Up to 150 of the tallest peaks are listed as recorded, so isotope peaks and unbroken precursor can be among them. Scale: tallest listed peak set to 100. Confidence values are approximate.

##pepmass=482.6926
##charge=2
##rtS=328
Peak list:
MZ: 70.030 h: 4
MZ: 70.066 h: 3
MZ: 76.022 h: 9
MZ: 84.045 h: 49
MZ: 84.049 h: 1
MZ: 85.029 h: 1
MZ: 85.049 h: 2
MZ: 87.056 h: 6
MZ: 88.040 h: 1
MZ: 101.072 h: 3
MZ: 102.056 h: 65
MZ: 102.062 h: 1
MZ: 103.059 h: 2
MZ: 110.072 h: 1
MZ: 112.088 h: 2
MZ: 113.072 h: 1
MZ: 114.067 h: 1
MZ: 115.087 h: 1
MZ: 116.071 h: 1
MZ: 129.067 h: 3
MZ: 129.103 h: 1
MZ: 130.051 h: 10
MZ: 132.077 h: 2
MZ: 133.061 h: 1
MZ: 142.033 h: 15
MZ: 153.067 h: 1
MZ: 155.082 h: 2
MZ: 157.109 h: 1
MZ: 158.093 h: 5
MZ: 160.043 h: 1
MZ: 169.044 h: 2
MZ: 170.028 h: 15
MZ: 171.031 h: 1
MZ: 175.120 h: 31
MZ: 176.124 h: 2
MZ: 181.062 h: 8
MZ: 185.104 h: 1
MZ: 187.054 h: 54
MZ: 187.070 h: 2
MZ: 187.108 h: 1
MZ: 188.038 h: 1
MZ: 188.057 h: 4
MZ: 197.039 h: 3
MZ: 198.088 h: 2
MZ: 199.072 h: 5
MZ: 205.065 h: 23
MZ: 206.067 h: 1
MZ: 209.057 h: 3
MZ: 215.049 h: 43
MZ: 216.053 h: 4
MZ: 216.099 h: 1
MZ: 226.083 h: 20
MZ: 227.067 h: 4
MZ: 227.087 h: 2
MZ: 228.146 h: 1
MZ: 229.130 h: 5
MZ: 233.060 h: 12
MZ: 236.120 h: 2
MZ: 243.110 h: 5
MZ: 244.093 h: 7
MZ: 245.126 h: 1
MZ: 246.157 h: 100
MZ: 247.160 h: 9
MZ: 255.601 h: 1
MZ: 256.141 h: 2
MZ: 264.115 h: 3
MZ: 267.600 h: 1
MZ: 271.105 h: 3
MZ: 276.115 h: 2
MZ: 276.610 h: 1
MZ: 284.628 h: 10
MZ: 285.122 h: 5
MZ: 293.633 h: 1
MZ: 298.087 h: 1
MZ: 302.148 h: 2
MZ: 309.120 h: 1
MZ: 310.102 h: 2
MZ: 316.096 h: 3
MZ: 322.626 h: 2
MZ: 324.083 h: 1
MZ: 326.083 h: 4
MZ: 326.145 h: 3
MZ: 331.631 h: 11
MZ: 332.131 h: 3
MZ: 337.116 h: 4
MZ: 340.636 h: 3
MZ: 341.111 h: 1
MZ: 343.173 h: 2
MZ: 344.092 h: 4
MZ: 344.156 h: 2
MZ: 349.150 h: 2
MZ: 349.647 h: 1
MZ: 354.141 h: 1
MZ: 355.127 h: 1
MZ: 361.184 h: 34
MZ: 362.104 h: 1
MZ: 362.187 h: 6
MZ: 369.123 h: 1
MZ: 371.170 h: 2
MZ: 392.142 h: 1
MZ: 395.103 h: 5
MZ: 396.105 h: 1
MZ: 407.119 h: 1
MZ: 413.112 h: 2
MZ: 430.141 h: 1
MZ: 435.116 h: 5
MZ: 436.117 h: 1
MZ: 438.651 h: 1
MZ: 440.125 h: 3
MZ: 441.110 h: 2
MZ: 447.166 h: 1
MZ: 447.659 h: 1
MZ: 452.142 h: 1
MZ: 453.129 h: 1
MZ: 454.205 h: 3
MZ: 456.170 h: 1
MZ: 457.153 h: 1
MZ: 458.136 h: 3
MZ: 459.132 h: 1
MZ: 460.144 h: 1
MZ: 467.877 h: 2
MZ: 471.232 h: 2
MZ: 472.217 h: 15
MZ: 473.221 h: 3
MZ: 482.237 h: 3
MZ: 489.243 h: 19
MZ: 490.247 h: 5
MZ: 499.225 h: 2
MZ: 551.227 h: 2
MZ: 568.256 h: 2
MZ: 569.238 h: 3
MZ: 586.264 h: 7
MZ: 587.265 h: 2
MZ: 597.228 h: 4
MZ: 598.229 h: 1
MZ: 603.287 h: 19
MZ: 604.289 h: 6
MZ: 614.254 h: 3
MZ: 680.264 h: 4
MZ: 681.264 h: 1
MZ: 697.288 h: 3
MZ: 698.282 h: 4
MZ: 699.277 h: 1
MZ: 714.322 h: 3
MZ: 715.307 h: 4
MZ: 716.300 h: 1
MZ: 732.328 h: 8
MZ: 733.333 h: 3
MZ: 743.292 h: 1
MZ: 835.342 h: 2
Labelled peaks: 84.045 immonium E-H2O, 85.049 immonium E-H2O isotope, 87.056 immonium N, 88.040 immonium D, 101.072 immonium Q, 102.056 a1, 103.059 a1 isotope, 112.088 immonium R-NH3, 157.109 y1-H2O, 158.093 y1-NH3, 175.120 y1, 176.124 y1 isotope, 205.065 a2, 206.067 a2 isotope, 215.049 b2-H2O, 216.053 b2-H2O isotope, 216.099 EN-CO internal, 226.083 EN-H2O internal, 227.087 EN-H2O internal isotope, 228.146 y2-H2O, 229.130 y2-NH3, 233.060 b2, 236.120 y4-H2O++, 243.110 NQ internal, 244.093 EN internal, 245.126 y4++, 246.157 y2, 247.160 y2 isotope, 293.633 y5-NH3++, 302.148 y5++, 343.173 y3-H2O, 344.092 b3-H2O, 344.156 y3-NH3, 361.184 y3, 362.104 b3, 362.187 y3 isotope, 458.136 b4-H2O, 471.232 y4-H2O, 472.217 y4-NH3, 473.221 y4-NH3 isotope, 489.243 y4, 490.247 y4 isotope, 586.264 y5-NH3, 587.265 y5-NH3 isotope, 603.287 y5, 604.289 y5 isotope, 714.322 y6-H2O, 715.307 y6-NH3, 732.328 y6, 733.333 y6 isotope, 835.342 y7
Putative peptide: ECENQDAR
Confidence: 0.99
Modified residues: none; Calculated monoisotopic mass: 963.3716 Da; Share of listed intensity explained: 64%; Backbone bonds with an ion: 7 of 7; Species: Homo sapiens; Order taken from the database: none

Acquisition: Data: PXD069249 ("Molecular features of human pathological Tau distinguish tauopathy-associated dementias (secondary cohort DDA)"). Sample source (organism): Homo sapiens. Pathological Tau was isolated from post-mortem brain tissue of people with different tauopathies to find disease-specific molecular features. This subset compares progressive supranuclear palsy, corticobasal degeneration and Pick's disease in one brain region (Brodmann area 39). Proteolysis was carried out with trypsin. Mass spectrometer: Q Exactive HF. Fragmentation method: HCD.